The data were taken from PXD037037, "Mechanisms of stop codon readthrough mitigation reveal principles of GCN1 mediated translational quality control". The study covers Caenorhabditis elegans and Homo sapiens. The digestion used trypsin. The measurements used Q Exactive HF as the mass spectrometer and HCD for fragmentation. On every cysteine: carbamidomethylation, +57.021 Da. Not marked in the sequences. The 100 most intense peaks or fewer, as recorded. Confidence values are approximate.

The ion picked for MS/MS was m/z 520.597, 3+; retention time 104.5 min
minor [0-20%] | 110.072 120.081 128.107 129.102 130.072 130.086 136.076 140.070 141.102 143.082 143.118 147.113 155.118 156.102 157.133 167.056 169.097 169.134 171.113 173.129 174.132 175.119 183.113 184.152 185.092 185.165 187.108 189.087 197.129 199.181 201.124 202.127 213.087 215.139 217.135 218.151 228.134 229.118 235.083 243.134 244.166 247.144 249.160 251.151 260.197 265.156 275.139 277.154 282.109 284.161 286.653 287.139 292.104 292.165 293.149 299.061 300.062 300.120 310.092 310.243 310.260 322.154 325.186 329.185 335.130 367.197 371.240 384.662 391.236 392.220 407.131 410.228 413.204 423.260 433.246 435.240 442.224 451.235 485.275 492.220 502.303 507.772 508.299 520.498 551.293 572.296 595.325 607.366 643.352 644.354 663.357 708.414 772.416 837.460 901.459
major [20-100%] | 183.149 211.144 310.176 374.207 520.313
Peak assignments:
175.119: y1 +R
322.154: y2 +M(ox)
435.240: y3 +L
572.296: y4 +H
286.653: y4++
772.416: y6 +TV
901.459: y7 +E
451.235: y7++
507.772: y8++ +I
551.293: y9++ +S
229.118: b2 +DL
371.240: y3-CH4SO
508.299: y4-CH4SO
607.366: y5-CH4SO
708.414: y6-CH4SO
837.460: y7-CH4SO
442.224: y7-H2O++
201.124: a2
110.072: immonium H
202.127: a2 13C
Proposed peptide: DLETSIETVHLM(ox)R (prob. 0.90)
Modifications: oxidation on M12; Matched intensity: 7%; Source protein: Cohesin subunit scc-3 (scc-3, Q19555); Protein positions: 410-422; Species: Caenorhabditis elegans